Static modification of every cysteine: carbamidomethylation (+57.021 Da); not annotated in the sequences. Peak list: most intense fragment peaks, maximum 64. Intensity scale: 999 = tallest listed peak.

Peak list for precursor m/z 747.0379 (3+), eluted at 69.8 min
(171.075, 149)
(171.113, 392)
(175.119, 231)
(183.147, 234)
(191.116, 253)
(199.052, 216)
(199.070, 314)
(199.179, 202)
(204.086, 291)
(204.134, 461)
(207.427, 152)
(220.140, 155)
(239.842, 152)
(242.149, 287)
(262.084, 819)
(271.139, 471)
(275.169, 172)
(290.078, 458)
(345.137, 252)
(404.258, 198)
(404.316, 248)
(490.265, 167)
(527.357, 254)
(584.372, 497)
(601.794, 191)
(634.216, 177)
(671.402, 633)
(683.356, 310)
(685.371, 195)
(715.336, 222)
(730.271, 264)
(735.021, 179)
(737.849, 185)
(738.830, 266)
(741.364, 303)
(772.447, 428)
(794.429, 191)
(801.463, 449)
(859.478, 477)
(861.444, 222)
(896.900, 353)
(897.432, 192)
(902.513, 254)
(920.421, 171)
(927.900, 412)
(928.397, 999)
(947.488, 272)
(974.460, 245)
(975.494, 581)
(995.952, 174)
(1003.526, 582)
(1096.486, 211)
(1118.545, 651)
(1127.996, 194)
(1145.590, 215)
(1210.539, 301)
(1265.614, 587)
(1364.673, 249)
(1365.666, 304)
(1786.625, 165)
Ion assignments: 204.134 -> y2 | 262.084 -> a2 | 290.078 -> b2 | 345.137 -> TEN internal | 490.265 -> KVFD internal | 527.357 -> y5 | 584.372 -> y6 | 634.216 -> b5 | 671.402 -> y7 | 730.271 -> b6-NH3 | 741.364 -> p-NH3+++ | 772.447 -> y8 | 794.429 -> y16-H2O++ | 859.478 -> y9 | 896.900 -> b17-NH3++ | 974.460 -> b8 | 975.494 -> y19++ | 1003.526 -> y11 | 1118.545 -> y12 | 1265.614 -> y13 | 1364.673 -> y14 | 1365.666 -> y14 M+1
Best match: CETENIKVFDGSSTSGPLLGK (0.99)
Modifications: only the fixed ones
Theoretical neutral mass: 2238.0838 Da
Precursor mass error: +3.6 ppm
Bonds covered: 12 of 20
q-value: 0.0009
Precursor neutral mass: 2238.092 Da

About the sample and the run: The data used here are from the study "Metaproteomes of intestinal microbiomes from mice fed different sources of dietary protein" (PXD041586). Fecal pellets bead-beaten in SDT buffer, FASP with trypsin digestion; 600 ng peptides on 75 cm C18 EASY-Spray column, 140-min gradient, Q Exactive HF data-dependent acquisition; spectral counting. Recorded for this sample: strain: C57BL/6J; material: feces; treatment: 20% casein protein diet. Digestion: trypsin. Fragment spectra were generated by HCD and measured on Q Exactive HF.